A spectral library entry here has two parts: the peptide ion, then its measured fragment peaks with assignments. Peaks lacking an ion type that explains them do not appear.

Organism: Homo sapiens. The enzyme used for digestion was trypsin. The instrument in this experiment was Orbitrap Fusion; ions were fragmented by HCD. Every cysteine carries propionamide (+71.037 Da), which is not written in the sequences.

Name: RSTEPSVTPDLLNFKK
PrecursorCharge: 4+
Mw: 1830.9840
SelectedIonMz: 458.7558
peak_mz: [129.103, 130.087, 147.114, 159.113, 167.082, 185.093, 187.108, 201.124, 213.088, 275.208, 276.171, 317.194, 326.171, 327.177, 345.189, 385.209, 446.236, 474.232, 487.788, 536.322, 640.311, 649.408, 658.315, 762.485, 877.508, 974.562]
rel: [83, 14, 31, 15, 14, 20, 16, 29, 40, 15, 12, 14, 11, 18, 34, 11, 39, 100, 31, 25, 20, 22, 19, 15, 18, 22]
label: ["y1-H2O+", "y1-NH3+", "y1+", "int(SV-CO)", "int(PS-H2O)", "int(PS)", "int(SV)", "int(VT)", "int(PD)", "y2+", "int(FK)", "a3+", "int(PDL)", "b3-H2O+", "b3+", "int(PSVT)", "a4+", "b4+", "y8++", "y4+", "b6-H2O+", "y5+", "b6+", "y6+", "y7+", "y8+"]
Assignment confidence: secure

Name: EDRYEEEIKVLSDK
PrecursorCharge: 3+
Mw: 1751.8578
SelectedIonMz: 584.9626
peak_mz: [129.103, 130.087, 136.076, 147.113, 262.141, 349.173, 462.258, 543.320, 546.231, 561.325, 689.421, 693.289, 822.330, 923.372, 933.360, 951.371, 1064.457]
rel: [100, 17, 15, 19, 7, 15, 9, 5, 5, 18, 9, 8, 12, 5, 4, 28, 16]
label: ["y1-H2O+", "y1-NH3+", "immonium Y", "y1+", "y2+", "y3+", "y4+", "y5-H2O+", "b4-H2O+", "y5+", "y6+", "b5+", "b6+", "a7+", "b7-H2O+", "b7+", "b8+"]
Assignment confidence: secure

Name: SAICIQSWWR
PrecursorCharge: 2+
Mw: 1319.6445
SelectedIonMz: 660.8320
peak_mz: [101.072, 131.082, 159.077, 159.092, 175.120, 272.160, 361.196, 634.312, 762.368, 875.454, 1049.502, 1162.571]
rel: [43, 52, 53, 15, 80, 12, 23, 49, 100, 69, 100, 19]
label: ["immonium Q", "a2+", "b2+", "immonium W", "y1+", "b3+", "y2+", "y4+", "y5+", "y6+", "y7+", "y8+"]
Assignment confidence: secure